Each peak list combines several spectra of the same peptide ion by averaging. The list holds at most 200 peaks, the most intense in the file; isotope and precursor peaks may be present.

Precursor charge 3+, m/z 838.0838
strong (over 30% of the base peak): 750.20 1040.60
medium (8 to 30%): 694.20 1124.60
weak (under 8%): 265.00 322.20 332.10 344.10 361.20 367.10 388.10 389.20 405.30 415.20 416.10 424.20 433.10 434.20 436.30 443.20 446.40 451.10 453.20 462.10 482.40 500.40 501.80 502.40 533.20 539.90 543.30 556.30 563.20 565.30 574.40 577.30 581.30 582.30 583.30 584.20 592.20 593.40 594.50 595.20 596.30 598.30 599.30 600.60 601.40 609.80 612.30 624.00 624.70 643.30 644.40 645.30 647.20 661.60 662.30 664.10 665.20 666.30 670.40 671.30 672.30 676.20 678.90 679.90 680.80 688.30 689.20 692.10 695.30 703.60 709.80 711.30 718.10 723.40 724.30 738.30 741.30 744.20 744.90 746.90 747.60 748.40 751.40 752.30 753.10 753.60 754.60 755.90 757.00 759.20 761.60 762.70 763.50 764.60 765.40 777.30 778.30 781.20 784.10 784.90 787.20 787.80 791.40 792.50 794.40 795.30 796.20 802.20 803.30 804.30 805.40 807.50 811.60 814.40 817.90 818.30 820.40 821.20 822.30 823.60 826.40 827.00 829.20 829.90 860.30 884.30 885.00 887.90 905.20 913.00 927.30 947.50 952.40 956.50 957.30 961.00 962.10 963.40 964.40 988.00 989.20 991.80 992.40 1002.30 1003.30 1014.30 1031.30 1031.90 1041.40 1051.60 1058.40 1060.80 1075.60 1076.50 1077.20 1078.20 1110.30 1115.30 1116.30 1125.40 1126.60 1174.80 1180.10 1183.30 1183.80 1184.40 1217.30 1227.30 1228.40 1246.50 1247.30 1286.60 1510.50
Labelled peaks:
* 1002.30 = y9
* 501.80 = y9^2+
* 595.20 = y10^2+ +W
* 643.30 = y11^2+ +P
* 913.00 = y17^2+
* 956.50 = y18^2+ +S
* 1040.60 = y20^2+ +PA
* 694.20 = y20^3+
* 1076.50 = y21^2+ +A
* 1124.60 = y22^2+ +P
* 750.20 = y22^3+
* 795.30 = b16-18^2+
* 1003.30 = y9 isotope
Best match: YTPAPASGSRPAAPWPNAQPGYQK, 0.90
Calculated mass: 2511.2295 Da
Matched intensity: 64%
Bond coverage: 8 of 23
Protein match: DNA mismatch repair protein MutL (mutL, P23367)
Protein positions: 376-399
Residues the ladder does not order: Y1-T2, P5-A6, G8-A13, P16-K24

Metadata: Organism of origin: Escherichia coli. Fragmentation type: CID. Fragment m/z values are accurate only to about 0.5.